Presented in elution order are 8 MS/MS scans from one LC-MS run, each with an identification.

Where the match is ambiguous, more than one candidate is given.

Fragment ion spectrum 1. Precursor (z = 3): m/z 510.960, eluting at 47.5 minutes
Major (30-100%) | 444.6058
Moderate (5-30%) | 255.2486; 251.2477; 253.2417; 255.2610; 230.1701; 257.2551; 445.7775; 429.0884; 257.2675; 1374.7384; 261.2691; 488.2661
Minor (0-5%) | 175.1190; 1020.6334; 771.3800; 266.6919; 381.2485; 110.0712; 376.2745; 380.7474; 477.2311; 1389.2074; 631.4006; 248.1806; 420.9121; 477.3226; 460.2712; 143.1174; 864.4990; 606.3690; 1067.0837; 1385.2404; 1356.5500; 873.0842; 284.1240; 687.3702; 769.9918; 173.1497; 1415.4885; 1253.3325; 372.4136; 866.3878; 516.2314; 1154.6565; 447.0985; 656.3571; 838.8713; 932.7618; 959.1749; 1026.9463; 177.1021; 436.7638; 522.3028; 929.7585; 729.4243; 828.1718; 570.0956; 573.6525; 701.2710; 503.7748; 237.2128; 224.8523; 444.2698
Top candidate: (tmt)-GGGSPADVEK(tmt)R, probability 90%
Annotation:
175.1190 → y1
230.1701 → cleaved tag
266.6919 → y2^2+
380.7474 → y4^2+
460.2712 → a4
488.2661 → b4
522.3028 → y7^2+
656.3571 → b6
771.3800 → b7

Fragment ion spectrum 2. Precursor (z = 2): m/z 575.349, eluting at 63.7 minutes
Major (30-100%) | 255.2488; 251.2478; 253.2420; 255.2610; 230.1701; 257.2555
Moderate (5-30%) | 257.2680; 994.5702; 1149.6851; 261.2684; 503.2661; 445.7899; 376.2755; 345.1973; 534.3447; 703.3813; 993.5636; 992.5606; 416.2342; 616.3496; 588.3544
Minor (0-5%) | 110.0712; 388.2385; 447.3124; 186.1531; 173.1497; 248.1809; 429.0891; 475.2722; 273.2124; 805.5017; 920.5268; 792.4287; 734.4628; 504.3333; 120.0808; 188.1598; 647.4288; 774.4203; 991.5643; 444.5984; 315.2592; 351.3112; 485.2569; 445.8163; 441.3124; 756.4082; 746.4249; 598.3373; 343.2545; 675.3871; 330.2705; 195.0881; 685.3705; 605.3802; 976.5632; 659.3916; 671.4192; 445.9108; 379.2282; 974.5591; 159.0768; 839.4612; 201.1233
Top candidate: (tmt)-DASLSAK(tmt), probability 99%
Annotation:
230.1701 → cleaved tag
345.1973 → b1
376.2755 → y1
388.2385 → a2
416.2342 → b2
447.3124 → y2
475.2722 → a3
485.2569 → b3-H2O
503.2661 → b3
534.3447 → y3
588.3544 → a4
598.3373 → b4-H2O
616.3496 → b4
647.4288 → y4
675.3871 → a5
685.3705 → b5-H2O
703.3813 → b5
734.4628 → y5
746.4249 → a6
756.4082 → b6-H2O
774.4203 → b6
805.5017 → y6
1149.6851 → parent

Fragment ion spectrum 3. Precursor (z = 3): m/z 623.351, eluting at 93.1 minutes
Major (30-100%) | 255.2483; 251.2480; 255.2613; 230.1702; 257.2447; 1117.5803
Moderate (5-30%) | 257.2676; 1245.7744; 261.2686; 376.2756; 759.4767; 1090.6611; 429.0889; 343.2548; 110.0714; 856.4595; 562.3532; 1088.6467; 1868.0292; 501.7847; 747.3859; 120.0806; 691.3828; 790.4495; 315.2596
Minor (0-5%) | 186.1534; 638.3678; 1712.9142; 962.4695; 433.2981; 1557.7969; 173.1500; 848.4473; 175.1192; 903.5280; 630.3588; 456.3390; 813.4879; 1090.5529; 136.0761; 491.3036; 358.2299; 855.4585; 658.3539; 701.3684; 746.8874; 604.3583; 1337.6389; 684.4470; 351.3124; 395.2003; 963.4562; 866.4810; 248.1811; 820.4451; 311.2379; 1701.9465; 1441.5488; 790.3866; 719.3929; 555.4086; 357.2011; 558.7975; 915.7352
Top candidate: (tmt)-GK(tmt)DQDDIFDK(tmt), probability 90%
Annotation:
120.0806 → immonium F
230.1702 → cleaved tag
376.2756 → y1
491.3036 → y2
501.7847 → b5^2+
638.3678 → y3
746.8874 → b9^2+
759.4767 → b3
866.4810 → y5
1117.5803 → b6
1868.0292 → parent

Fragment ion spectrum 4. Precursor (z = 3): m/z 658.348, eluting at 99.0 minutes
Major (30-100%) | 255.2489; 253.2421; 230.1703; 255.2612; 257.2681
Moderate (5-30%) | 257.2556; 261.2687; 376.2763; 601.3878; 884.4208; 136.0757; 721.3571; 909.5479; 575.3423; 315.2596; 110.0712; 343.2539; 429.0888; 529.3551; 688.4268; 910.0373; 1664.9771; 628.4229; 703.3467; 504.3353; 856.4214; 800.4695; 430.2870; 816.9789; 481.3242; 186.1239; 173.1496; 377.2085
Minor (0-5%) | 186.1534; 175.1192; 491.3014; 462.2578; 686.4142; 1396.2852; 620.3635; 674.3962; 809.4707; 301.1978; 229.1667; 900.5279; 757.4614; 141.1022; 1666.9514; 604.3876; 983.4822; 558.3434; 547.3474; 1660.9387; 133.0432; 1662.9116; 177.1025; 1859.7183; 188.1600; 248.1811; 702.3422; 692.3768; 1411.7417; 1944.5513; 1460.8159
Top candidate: (tmt)-ESSTSYVEM(ox)IPQK(tmt), probability 90%
Annotation:
136.0757 → immonium Y
230.1703 → cleaved tag
301.1978 → y3^2+
376.2763 → y1
504.3353 → y2
601.3878 → y3
703.3467 → b5-H2O
721.3571 → b5
856.4214 → a6
884.4208 → b6
983.4822 → b7
Likely interfering peptide: (tmt)-ISVVEQEK(tmt)IDK(tmt), charge 3, m/z 659.07; its peaks: b2 430.2870, y2 491.3014, b3 529.3551, y3 604.3876, b4 628.4229, b5 757.4614

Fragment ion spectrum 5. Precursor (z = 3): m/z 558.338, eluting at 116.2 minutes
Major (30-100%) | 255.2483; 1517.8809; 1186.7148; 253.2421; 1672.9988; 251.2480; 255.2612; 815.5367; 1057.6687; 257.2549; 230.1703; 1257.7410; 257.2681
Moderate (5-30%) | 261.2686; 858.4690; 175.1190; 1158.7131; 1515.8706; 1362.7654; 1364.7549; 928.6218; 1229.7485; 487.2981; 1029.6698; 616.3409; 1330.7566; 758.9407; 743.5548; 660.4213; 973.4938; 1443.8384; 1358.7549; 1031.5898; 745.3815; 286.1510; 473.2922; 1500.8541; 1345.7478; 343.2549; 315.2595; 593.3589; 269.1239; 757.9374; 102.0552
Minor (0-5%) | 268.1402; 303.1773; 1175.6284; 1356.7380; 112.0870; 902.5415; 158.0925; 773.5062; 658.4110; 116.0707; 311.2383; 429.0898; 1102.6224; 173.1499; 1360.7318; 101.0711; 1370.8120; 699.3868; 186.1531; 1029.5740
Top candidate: (tmt)-IK(tmt)DLEEALQR, probability 99%
Annotation:
101.0711 → immonium Q
102.0552 → immonium E
112.0870 → immonium R-NH3
158.0925 → y1-NH3
175.1190 → y1
230.1703 → cleaved tag
286.1510 → y2-NH3
303.1773 → y2
315.2595 → a1
343.2549 → b1
487.2981 → y4
616.3409 → y5
745.3815 → y6
815.5367 → b3
858.4690 → y7
928.6218 → b4
973.4938 → y8
1029.6698 → a5
1057.6687 → b5
1158.7131 → a6
1186.7148 → b6
1229.7485 → a7
1257.7410 → b7
1330.7566 → y9
1370.8120 → b8
1672.9988 → parent

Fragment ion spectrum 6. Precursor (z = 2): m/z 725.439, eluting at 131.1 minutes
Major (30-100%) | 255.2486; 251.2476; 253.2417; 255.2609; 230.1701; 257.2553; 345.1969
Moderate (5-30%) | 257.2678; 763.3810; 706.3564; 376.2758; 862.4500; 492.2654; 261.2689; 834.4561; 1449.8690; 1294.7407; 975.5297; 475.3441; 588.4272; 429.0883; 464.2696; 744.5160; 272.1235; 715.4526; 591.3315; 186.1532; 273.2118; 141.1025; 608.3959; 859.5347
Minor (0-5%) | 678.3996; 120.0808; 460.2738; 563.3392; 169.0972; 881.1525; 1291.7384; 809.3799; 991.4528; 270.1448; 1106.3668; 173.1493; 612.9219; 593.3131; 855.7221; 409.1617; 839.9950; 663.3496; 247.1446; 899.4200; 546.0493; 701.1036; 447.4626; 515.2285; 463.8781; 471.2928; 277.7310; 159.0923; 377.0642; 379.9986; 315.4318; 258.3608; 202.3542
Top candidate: (tmt)-DFVDGVLVK(tmt), probability 99%
Annotation:
120.0808 → immonium F
230.1701 → cleaved tag
272.1235 → int VDG
345.1969 → b1
376.2758 → y1
464.2696 → a2
471.2928 → y7-NH3^2+
475.3441 → y2
492.2654 → b2
563.3392 → a3
588.4272 → y3
591.3315 → b3
706.3564 → b4
744.5160 → y5
763.3810 → b5
834.4561 → a6
862.4500 → b6
975.5297 → b7
1449.8690 → parent

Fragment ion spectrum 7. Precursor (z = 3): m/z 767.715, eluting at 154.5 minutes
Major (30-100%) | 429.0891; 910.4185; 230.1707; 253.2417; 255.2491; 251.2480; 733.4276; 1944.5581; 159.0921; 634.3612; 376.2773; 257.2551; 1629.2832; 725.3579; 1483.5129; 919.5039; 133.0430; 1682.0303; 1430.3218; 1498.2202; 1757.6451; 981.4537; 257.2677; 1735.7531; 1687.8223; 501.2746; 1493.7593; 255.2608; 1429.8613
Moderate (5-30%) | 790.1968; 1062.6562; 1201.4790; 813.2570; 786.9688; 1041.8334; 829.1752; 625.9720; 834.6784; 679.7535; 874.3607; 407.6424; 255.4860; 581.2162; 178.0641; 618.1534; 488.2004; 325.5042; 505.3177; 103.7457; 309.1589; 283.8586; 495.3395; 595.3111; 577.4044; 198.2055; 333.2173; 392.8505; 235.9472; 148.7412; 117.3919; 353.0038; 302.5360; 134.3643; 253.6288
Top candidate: (tmt)-MFSEADAC(cam)QLWVEEK(tmt), probability 99%
Annotation:
133.0430 → immonium C(cam)
159.0921 → immonium W
230.1707 → cleaved tag
333.2173 → a1
376.2773 → y1
505.3177 → y2
595.3111 → b3
634.3612 → y3
733.4276 → y4
910.4185 → b6
919.5039 → y5
981.4537 → b7

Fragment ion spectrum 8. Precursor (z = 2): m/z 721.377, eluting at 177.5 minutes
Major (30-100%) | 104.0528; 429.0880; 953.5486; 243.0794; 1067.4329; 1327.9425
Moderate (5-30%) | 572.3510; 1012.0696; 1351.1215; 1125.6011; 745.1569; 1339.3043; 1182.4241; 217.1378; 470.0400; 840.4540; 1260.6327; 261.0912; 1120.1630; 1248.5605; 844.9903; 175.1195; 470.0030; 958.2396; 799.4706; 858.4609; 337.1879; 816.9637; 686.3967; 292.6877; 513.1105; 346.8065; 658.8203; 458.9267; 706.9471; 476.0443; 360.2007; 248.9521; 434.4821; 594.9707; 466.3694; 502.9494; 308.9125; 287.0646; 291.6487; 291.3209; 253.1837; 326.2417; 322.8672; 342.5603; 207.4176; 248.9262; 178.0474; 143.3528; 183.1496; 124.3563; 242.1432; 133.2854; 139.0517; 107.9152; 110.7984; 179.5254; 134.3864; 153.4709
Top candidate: (ac)-SMLDGPLNVLGQR, probability 99%
Annotation:
104.0528 → immonium M
175.1195 → y1
243.0794 → b2-H2O
261.0912 → b2
360.2007 → y3
572.3510 → y5
686.3967 → y6
953.5486 → y9

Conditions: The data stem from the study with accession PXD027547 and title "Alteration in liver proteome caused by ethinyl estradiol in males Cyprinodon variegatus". The sample material stems from Cyprinodon variegatus. Sample conditions: run type: fraction series; material: liver; sex: male; TMT mix: 5 ethinyl estradiol 100 ng/L pools and 5 solvent control (DMSO) pools; time: 7 days exposure. The protein sample was treated with trypsin for digestion. Mass spectrometer: LTQ Orbitrap Elite.